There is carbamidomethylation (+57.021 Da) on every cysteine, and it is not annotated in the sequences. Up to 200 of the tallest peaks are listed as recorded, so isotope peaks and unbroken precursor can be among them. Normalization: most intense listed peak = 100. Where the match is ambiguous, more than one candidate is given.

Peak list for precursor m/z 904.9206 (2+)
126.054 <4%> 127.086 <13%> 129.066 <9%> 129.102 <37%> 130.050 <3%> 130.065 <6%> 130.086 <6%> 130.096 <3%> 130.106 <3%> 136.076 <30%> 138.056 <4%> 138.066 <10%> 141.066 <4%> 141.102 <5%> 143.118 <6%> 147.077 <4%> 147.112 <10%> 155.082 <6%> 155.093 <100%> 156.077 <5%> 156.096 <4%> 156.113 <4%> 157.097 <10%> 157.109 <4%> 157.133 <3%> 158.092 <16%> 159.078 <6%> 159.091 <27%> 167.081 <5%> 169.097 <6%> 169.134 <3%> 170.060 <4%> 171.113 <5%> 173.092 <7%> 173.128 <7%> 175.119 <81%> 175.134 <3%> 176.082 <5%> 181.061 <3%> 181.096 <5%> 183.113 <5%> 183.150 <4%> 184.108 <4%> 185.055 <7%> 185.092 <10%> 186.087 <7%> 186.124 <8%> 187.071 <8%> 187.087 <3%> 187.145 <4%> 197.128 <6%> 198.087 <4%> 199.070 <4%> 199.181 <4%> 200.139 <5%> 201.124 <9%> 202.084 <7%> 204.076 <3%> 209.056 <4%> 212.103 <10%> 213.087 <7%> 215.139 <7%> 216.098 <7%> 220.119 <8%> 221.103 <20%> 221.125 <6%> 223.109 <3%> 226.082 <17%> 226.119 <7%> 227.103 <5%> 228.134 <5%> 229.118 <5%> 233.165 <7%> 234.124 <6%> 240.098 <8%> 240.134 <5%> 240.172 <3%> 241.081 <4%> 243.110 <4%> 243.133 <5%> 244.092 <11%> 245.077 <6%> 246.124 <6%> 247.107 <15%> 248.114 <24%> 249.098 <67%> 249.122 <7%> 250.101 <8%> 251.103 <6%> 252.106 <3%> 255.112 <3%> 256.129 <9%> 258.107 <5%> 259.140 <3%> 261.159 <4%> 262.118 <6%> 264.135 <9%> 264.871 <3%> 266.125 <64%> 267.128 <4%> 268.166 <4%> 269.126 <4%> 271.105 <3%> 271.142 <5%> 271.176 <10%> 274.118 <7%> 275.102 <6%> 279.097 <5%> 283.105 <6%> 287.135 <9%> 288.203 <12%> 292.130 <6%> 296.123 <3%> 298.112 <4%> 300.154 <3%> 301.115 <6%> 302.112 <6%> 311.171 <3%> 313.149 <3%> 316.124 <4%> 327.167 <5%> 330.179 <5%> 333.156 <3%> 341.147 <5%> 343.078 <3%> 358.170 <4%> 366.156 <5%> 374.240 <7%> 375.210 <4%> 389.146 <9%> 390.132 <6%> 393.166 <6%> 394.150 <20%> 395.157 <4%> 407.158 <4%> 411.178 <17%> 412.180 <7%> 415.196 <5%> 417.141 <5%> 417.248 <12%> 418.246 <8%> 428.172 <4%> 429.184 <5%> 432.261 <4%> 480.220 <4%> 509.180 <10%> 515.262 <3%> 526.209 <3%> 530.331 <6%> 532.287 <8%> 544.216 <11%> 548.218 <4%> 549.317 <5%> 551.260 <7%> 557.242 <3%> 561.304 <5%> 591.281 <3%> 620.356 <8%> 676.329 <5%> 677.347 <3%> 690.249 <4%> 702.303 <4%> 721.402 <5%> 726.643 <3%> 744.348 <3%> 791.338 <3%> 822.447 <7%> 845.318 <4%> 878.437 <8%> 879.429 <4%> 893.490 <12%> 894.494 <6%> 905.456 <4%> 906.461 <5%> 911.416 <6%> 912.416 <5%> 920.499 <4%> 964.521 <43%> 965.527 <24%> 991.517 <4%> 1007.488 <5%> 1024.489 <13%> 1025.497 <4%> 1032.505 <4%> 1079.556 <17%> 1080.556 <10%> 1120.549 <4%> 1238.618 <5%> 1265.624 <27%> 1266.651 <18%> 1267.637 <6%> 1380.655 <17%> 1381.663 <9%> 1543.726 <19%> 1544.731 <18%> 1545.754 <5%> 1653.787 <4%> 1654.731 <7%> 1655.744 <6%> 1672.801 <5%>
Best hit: HQYDWDAATTANFLR (99%)
Modified residues: none; Elemental formula: C81H113N23O25; Precursor mass error: -0.6 ppm; Measured neutral mass: 1807.827 Da; Order not fixed by the main ion series: H1-Q2, N12-F13
Fragment assignments: y1+ = 175.119 | y2+ = 288.203 | y4+ = 549.317 | y5+ = 620.356 | y6+ = 721.402 | y7+ = 822.447 | y8+ = 893.490 | y9+ = 964.521 | y10+ = 1079.556 | y11+ = 1265.624 | y12+ = 1380.655 | y13+ = 1543.726 | b2+ = 266.125 | b3+ = 429.184 | b4+ = 544.216 | b6+ = 845.318 | y1-H2O+ = 157.109 | y1-NH3+ = 158.092 | y2-NH3+ = 271.176 | y4-NH3+ = 532.287 | y14-H2O+ = 1653.787 | y14-NH3+ = 1654.731 | b2-H2O+ = 248.114 | b2-NH3+ = 249.098 | b3-H2O+ = 411.178 | b4-H2O+ = 526.209 | int AT-H2O = 155.082 | int DA-CO = 159.078 | int AT = 173.092 | int AN = 186.087 | int DA = 187.071 | int FL-CO = 233.165 | int NF-CO = 234.124 | int YD-CO = 251.103 | int DAA = 258.107 | int FL = 261.159 | int NF = 262.118 | int QY-CO = 264.135 | int TAN-H2O = 269.126 | int DW-CO = 274.118 | int YD = 279.097 | int TAN = 287.135 | int QY = 292.130 | int DW = 302.112 | int ANF = 333.156 | int QYD = 407.158 | int DWD = 417.141 | imm(Y) = 136.076 | imm(W) = 159.091 | b2-NH3+ M+1 = 250.101 | b2+ M+1 = 267.128 | b3-H2O+ M+1 = 412.180 | y8+ M+1 = 894.494 | y9+ M+1 = 965.527 | y10+ M+1 = 1080.556 | y12+ M+1 = 1381.663 | y13+ M+1 = 1544.731 | y14-NH3+ M+1 = 1655.744

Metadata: For digestion, trypsin was used. Ion dissociation was performed by HCD.